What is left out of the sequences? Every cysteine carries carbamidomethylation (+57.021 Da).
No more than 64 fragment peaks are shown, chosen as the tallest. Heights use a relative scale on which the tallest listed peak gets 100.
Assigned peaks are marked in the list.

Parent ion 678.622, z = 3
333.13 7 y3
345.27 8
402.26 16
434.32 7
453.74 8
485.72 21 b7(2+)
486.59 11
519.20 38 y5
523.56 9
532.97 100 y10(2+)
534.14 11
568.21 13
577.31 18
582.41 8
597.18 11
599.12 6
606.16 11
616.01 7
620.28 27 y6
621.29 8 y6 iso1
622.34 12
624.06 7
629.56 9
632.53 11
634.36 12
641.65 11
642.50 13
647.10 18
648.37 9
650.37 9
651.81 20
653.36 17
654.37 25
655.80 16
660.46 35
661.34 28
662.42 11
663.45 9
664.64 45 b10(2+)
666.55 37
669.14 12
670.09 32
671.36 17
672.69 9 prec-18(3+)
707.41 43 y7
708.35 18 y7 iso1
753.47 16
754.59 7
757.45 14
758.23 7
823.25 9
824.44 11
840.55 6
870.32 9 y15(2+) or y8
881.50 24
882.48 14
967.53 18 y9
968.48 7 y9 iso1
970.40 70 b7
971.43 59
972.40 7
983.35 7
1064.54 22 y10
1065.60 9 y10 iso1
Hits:
1. YMHNYNM[Oxidation]PPYSTGETGR (95%)
Modified residues: oxidation on M7
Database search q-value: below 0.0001
Organism: Cutibacterium granulosum

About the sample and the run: Species of origin: Cutibacterium granulosum DSM 20700. Protein digestion was performed with trypsin. Instrument: Orbitrap Fusion Lumos, CID. Expect fragment mass errors of up to 0.5 m/z.